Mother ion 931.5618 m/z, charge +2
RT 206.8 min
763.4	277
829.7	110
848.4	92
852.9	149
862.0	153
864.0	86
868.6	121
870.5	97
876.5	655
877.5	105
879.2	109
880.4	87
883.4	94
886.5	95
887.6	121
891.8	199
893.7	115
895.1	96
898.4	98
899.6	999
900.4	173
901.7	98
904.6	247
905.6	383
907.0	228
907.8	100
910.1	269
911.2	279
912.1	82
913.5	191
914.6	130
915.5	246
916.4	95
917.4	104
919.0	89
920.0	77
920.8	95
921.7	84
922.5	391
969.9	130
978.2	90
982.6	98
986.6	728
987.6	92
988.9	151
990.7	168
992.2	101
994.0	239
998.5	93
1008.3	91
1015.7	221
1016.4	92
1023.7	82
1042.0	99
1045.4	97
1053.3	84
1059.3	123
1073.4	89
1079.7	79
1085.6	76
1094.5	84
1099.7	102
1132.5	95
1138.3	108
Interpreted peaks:
* 986.6 = y7
* 1099.7 = y8 +I
* 763.4 = b5
* 876.5 = b6 +I
* 922.5 = prec-H2O^2
* 877.5 = b6 M+1
* 987.6 = y7 M+1
Peptide matches:
1) (tmt)-YVISAIPPVLGM(ox)K(tmt) | 60%
2) another sequence or form | 40%

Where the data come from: Sample from Rattus norvegicus. Rats were fed a choline-deficient L-amino acid-defined (CDAA) diet with cholesterol to induce NASH or a choline-supplemented (CSAA) control diet, and liver and plasma were profiled by TMT proteomics at 12 weeks to find fibrosis-predictive plasma biomarkers. Healthy and diseased animals were distributed equally across TMT plexes, and the results were integrated with liver RNA-Seq and histology. Recorded for this sample: strain: Han Wistar (RjHan:WI); time: 12 weeks on diet; diet: CDAA and CSAA animals mixed in one TMT plex. Digest: trypsin. Peptides were fragmented with CID and the spectra were recorded on Orbitrap Fusion Lumos. Fragment tolerance: 0.5 m/z.